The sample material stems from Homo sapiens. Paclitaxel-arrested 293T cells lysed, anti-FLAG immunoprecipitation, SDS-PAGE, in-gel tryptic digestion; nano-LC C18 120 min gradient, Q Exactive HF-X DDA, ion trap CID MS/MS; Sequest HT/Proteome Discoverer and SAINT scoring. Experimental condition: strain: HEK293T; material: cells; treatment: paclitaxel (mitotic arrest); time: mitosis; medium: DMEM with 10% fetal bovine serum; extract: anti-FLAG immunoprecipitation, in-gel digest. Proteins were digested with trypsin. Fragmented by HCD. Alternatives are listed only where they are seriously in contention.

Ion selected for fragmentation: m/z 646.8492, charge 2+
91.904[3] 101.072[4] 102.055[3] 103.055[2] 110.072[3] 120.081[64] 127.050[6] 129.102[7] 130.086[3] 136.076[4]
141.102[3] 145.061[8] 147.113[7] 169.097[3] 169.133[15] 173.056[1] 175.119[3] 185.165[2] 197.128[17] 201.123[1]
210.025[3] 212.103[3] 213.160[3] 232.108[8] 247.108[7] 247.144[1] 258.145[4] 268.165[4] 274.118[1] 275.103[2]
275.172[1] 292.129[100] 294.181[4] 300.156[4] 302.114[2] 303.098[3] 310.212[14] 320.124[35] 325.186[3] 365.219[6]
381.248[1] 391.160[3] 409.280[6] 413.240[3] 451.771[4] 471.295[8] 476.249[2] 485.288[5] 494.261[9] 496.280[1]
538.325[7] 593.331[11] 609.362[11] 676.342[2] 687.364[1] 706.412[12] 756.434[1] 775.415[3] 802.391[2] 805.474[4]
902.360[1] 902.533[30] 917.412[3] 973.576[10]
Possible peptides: {"[Carbamidomethyl]-DFAPVIVEAFK": 0.55, "D[Carbamidomethyl]FAPVIVEAFK": 0.35}
Too few site-determining ions to place the modification firmly.
Organism: Homo sapiens; Measured neutral mass: 1291.684 Da
What each peak is (best match): a2 at 292.129, F immonium at 120.081, b2 at 320.124, y8 at 902.533, internal PV at 197.128, internal PV-CO at 169.133, internal PVI at 310.212, y6 at 706.412, internal PVIVEA at 609.362, y5 at 593.331, y9 at 973.576, y4 at 494.261, a1 at 145.061, y1-H2O at 129.102, y1 at 147.113, internal PVIVE at 538.325, internal PVIV at 409.280, y3 at 365.219, y8^2+ at 451.771, internal VEA at 300.156, y2 at 294.181, internal APV at 268.165, y7 at 805.474, b3 at 391.160, internal VI at 213.160, internal IVEA at 413.240, E immonium at 102.055, internal AP-CO at 141.102, internal AP at 169.097, y1-NH3 at 130.086, y4-H2O at 476.249, b2-H2O at 302.114, internal VI-CO at 185.165, b1 at 173.056, internal APVI at 381.248